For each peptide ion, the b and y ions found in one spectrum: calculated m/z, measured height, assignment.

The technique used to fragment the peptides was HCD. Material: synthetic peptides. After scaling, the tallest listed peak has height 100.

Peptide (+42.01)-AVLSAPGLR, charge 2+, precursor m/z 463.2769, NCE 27
175.1190 3 y1
213.1234 46 b2
221.6423 1 y4^2
257.1608 2 y5^2
326.2074 19 b3
345.2245 1 y3
357.2189 7 y7^2
413.2395 5 b4
442.2773 38 y4
513.3143 27 y5
600.3464 100 y6
713.4304 39 y7

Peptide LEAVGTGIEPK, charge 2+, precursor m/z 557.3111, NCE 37
147.1128 6 y1
243.1339 100 b2
244.1656 66 y2
272.1605 2 y5^2
314.1711 40 b3
373.2082 9 y3
486.2922 3 y4
543.3137 10 y5
628.3301 5 b7
644.3614 8 y6
701.3828 44 y7
800.4512 14 y8
871.4883 29 y9
1000.5309 5 y10

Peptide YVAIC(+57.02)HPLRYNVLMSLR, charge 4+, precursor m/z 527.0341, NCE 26
263.1390 8 b2
500.2819 1 y12^3
506.2755 3 y4
553.6254 7 y13^3
591.3201 5 y14^3
614.9991 100 y15^3
619.3596 2 y5
648.0220 17 y16^3
681.3897 11 y11^2
749.9192 5 y12^2
829.9345 5 y13^2

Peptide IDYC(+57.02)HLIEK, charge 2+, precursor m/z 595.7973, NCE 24
147.1128 17 y1
229.1183 26 b2
276.1554 17 y2
389.2395 12 y3
392.1816 5 b3
400.2102 2 y6^2
481.7419 100 y7^2
502.3235 8 y4
522.7446 2 b8^2
539.2553 68 y8^2
552.2123 3 b4
639.3824 19 y5
689.2712 6 b5
799.4131 20 y6
802.3552 16 b6
915.4393 15 b7
962.4764 33 y7
1044.4819 17 b8
1077.5034 25 y8

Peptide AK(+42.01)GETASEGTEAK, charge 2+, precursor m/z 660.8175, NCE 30
147.1128 7 y1
218.1499 12 y2
242.1499 27 b2
299.1714 9 b3
347.1925 6 y3
428.2140 10 b4
447.2142 1 y9^2
448.2402 5 y4
505.2617 27 y5
529.2617 5 b5
540.2462 1 y11^2
600.2988 2 b6
634.3043 16 y6
721.3363 66 y7
792.3734 64 y8
893.4211 100 y9
1022.4637 25 y10
1079.4851 83 y11

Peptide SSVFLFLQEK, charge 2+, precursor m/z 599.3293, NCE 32
147.1128 13 y1
175.0713 25 b2
274.1397 24 b3
276.1554 12 y2
404.2140 21 y3
421.2082 10 b4
462.7631 2 y7^2
517.2980 34 y4
534.2922 4 b5
664.3665 79 y5
777.4505 81 y6
924.5189 100 y7
1023.5873 14 y8
1110.6194 2 y9

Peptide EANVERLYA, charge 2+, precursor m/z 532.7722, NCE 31
201.0870 16 b2
253.1183 24 y2
315.1299 13 b3
414.1983 2 b4
522.3035 27 y4
651.3461 100 y5
699.3420 13 b6
750.4145 49 y6
812.4261 19 b7
864.4574 64 y7
935.4945 8 y8
975.4894 3 b8